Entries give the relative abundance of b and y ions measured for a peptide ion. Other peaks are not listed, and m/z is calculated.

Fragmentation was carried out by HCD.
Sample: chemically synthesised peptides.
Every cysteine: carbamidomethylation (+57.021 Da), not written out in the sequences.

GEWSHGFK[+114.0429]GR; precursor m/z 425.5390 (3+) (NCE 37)
- 175.119 → 140 (y_1)
- 187.071 → 130 (b_2)
- 232.140 → 150 (y_2)
- 408.217 → 370 (y_6++)
- 451.733 → 90 (y_7++)
- 474.278 → 100 (y_3)
- 621.347 → 310 (y_4)
- 678.368 → 1000 (y_5)
- 815.427 → 130 (y_6)
- 902.459 → 130 (y_7)

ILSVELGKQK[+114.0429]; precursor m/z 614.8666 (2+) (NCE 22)
- 227.175 → 490 (b_2)
- 261.156 → 240 (y_1)
- 314.207 → 200 (b_3)
- 389.214 → 140 (y_2)
- 408.732 → 60 (y_6++)
- 413.276 → 60 (b_4)
- 458.267 → 50 (y_7++)
- 501.783 → 520 (y_8++)
- 517.309 → 120 (y_3)
- 542.318 → 340 (b_5)
- 558.325 → 160 (y_9++)
- 574.331 → 950 (y_4)
- 655.403 → 200 (b_6)
- 687.415 → 590 (y_5)
- 712.424 → 30 (b_7)
- 816.457 → 620 (y_6)
- 840.519 → 90 (b_8)
- 915.526 → 210 (y_7)
- 968.578 → 160 (b_9)
- 1002.558 → 1000 (y_8)
- 1115.642 → 40 (y_9)

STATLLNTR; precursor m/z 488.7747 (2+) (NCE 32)
- 175.119 → 90 (y_1)
- 189.087 → 310 (b_2)
- 260.124 → 40 (b_3)
- 276.167 → 50 (y_2)
- 308.692 → 30 (y_5++)
- 359.216 → 10 (y_6++)
- 361.172 → 80 (b_4)
- 390.210 → 350 (y_3)
- 474.256 → 10 (b_5)
- 503.294 → 940 (y_4)
- 616.378 → 690 (y_5)
- 717.425 → 870 (y_6)
- 788.462 → 1000 (y_7)
- 889.510 → 20 (y_8)